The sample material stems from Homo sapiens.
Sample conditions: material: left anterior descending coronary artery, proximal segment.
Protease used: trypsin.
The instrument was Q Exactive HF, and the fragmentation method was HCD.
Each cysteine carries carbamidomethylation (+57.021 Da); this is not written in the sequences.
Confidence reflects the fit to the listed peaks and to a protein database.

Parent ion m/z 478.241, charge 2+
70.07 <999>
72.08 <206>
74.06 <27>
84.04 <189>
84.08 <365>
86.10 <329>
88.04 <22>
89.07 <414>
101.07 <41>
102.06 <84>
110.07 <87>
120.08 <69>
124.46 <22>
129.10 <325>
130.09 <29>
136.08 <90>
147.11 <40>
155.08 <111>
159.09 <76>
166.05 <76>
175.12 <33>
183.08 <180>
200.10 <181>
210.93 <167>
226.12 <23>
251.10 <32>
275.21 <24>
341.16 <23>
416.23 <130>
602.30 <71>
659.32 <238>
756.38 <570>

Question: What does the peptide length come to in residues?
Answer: A total of 9 residues.

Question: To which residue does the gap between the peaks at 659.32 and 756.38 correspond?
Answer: Gap of 97.06 observed, consistent with residue mass 97.05 for proline (P).

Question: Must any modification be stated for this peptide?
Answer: Modifications to report: none.

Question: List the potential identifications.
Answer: AQPGWGSPR
ID confidence: very strong, 99%
Next best: none

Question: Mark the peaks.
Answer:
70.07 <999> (imm(P))
72.08 <206> (none)
74.06 <27> (none)
84.04 <189> (imm(Q-NH3))
84.08 <365> (none)
86.10 <329> (none)
88.04 <22> (none)
89.07 <414> (none)
101.07 <41> (imm(Q))
102.06 <84> (none)
110.07 <87> (none)
120.08 <69> (none)
124.46 <22> (none)
129.10 <325> (none)
130.09 <29> (none)
136.08 <90> (none)
147.11 <40> (none)
155.08 <111> (int PG)
159.09 <76> (imm(W))
166.05 <76> (none)
175.12 <33> (y1)
183.08 <180> (b2-NH3)
200.10 <181> (b2)
210.93 <167> (none)
226.12 <23> (int QP)
251.10 <32> (none)
275.21 <24> (none)
341.16 <23> (int PGW)
416.23 <130> (y4)
602.30 <71> (y5)
659.32 <238> (y6)
756.38 <570> (y7)

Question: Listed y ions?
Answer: y1, y4, y5, y6 and y7.

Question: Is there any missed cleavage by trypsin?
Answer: No missed cleavages.

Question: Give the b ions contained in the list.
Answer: b2.